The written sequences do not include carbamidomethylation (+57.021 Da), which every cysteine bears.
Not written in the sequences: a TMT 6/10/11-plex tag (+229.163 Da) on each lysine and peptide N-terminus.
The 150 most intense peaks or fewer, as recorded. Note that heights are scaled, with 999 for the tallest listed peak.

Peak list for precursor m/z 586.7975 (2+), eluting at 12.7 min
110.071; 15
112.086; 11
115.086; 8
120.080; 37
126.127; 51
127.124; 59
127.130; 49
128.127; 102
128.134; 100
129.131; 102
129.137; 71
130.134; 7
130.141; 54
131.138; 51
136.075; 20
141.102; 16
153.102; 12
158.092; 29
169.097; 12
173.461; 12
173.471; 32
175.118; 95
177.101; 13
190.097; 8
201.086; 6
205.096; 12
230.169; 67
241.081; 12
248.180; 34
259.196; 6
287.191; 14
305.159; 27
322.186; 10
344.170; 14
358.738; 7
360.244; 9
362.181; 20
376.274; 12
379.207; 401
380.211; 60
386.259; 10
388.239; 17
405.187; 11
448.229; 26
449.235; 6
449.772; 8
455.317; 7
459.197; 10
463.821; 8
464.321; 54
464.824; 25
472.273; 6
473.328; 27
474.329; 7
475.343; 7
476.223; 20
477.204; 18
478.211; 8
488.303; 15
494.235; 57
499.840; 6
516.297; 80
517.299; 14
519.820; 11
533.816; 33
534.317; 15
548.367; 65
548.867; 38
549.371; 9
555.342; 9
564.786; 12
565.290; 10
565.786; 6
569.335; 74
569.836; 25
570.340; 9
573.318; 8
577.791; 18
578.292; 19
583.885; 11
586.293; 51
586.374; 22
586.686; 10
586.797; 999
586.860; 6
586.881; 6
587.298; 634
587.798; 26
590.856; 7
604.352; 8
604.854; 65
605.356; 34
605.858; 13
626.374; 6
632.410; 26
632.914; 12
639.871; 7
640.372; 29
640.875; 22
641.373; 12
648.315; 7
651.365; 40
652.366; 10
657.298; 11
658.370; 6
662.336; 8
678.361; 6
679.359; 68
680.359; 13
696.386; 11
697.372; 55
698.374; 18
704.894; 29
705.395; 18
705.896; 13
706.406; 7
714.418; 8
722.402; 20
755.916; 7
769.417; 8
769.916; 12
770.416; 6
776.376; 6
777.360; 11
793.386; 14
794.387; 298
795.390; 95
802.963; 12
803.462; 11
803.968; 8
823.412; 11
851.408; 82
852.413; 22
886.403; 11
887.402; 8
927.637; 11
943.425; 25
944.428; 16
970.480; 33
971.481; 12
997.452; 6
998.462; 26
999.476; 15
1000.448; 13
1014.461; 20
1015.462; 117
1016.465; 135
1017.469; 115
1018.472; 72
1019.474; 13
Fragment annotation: 175.12 -> y1; 322.19 -> y2; 379.21 -> y3; 494.24 -> y4; 657.30 -> y5; 886.40 -> y7; 287.19 -> b1; 388.24 -> b2; 516.30 -> b3; 679.36 -> b4; 794.39 -> b5; 851.41 -> b6; 158.09 -> y1-NH3; 305.16 -> y2-NH3; 362.18 -> y3-NH3; 476.22 -> y4-H2O; 477.20 -> y4-NH3; 662.34 -> b4-NH3; 776.38 -> b5-H2O; 777.36 -> b5-NH3; 259.20 -> a1; 360.24 -> a2; 488.30 -> a3; 651.37 -> a4; 823.41 -> a6; 577.79 -> p-H2O^2; 586.80 -> p^2; 177.10 -> internal GF-CO; 205.10 -> internal GF; 112.09 -> imm. R-NH3; 120.08 -> imm. F; 136.08 -> imm. Y; 230.17 -> tag ion; 126.13 -> reporter ion; 127.12 -> reporter ion; 127.13 -> reporter ion; 128.13 -> reporter ion; 128.13 -> reporter ion; 129.13 -> reporter ion; 129.14 -> reporter ion; 130.13 -> reporter ion; 130.14 -> reporter ion; 131.14 -> reporter ion; 380.21 -> y3 13C; 478.21 -> y4-NH3 13C; 517.30 -> b3 13C; 578.29 -> p-H2O^2 13C; 587.30 -> p^2 13C; 587.80 -> p^2 13C2; 652.37 -> a4 13C; 680.36 -> b4 13C; 795.39 -> b5 13C; 852.41 -> b6 13C; 887.40 -> y7 13C
Top candidate: GTQYN[Deamidated]GFR, 99%
Modifications: deamidation on N5 | Chemical formula: C49[13C]4H78N13[15N]O16 | Theoretical neutral mass: 1171.5825 Da | Bond coverage: 7 of 7 | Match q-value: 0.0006 | Protein match: Calcium channel YVC1-like C-terminal transmembrane domain-containing protein (CTHT_0036450, G0S7D3) | Location: 597-604 | Measured neutral mass: 1171.580 Da | Stretches of unproven order: none

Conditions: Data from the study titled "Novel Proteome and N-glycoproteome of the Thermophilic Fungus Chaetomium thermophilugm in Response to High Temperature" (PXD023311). The sample was taken from Thermochaetoides thermophila. Sample conditions: strain: CGMCC 3.17990; material: mycelium; medium: CCM medium; time: 3 days growth; temperature: 30, 50 and 55 °C mixed in one TMT set; fraction: 14. Enzymatic digestion was performed using trypsin. For these measurements the instrument was Q Exactive Plus and fragmentation was done by HCD.